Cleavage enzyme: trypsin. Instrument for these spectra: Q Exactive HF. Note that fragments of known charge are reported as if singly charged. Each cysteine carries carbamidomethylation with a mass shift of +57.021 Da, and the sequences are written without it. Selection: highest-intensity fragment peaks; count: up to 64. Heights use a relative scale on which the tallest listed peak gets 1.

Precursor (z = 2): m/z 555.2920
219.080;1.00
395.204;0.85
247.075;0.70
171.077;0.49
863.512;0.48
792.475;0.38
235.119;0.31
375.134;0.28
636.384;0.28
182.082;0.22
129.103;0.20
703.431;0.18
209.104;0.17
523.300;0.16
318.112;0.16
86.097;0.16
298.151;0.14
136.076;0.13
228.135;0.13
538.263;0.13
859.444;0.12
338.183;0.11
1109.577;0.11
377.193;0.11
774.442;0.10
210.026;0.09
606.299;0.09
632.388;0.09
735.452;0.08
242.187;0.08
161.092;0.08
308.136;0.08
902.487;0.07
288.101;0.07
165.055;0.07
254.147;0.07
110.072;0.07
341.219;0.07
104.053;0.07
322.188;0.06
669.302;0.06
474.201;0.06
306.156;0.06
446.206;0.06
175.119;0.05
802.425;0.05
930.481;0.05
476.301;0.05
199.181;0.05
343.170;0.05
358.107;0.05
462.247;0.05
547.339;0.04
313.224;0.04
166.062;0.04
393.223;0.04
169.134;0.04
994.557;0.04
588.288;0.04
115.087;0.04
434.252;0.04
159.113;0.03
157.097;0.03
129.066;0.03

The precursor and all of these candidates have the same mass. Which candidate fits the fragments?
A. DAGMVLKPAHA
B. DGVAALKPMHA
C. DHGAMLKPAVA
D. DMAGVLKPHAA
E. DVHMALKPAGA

Answer: D
Ion matches (b and y): 8 for A, 1 for B, 2 for C, 13 for D and 1 for E.

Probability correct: 0.99
Matched peaks: 86.10 imm(L/I), 104.05 imm(M), 110.07 imm(H), 129.07 int AG, 129.10 int GV-CO, 157.10 int GV, 161.09 y(2)+, 209.10 int HA, 219.08 a(2)+, 228.14 int AGV, 235.12 int PH, 242.19 int LK, 247.08 b(2)+, 298.15 y(3)+, 306.16 int PHA, 318.11 b(3)+, 341.22 int AGVL, 375.13 b(4)+, 377.19 y(4)-H2O+, 395.20 y(4)+, 434.25 int KPHA, 446.21 a(5)+, 474.20 b(5)+, 476.30 int LKPH, 523.30 y(5)+, 636.38 y(6)+, 735.45 y(7)+, 792.48 y(8)+, 863.51 y(9)+, 994.56 y(10)+, 1109.58 precursor+